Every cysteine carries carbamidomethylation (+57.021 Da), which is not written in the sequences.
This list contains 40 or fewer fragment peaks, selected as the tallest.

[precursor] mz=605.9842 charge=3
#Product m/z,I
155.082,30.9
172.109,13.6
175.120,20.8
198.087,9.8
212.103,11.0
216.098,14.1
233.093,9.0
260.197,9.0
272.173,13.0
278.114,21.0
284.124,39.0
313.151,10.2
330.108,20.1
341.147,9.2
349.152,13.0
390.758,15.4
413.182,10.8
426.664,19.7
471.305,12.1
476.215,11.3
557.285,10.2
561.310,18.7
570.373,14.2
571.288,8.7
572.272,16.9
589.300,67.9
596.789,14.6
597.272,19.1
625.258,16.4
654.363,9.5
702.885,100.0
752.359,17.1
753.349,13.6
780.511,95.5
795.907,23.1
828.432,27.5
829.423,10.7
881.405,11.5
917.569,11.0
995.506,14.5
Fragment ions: [(175.120, "y1"), (272.173, "y2"), (471.305, "y4"), (570.373, "y5"), (780.511, "y7"), (390.758, "y7^2"), (917.569, "y8"), (654.363, "y12^2"), (702.885, "y13^2"), (212.103, "internal GPG"), (284.124, "internal PGE"), (341.147, "internal GPGE"), (625.258, "internal PSDSTH")]
Interpretation: AGPGEPSDSTHPIVAKPR
ID confidence: near certain, 99%
Not ruled out: none in contention
Molecular formula: C78H126N24O26; Explained intensity: 44%; Bond coverage: 8 of 17; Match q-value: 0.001; Precursor neutral mass: 1814.931 Da; Residues the ladder does not order: A1-E5, S7-T10, P12-I13, A15-K16

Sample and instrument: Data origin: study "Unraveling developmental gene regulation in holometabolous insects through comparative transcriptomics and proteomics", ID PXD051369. The sample derives from Bombyx mori. Sample conditions: material: whole animal; time: egg, freshly laid (white); stage: egg. The proteins had been digested by trypsin. Instrument = Orbitrap Exploris 480; fragmentation = HCD.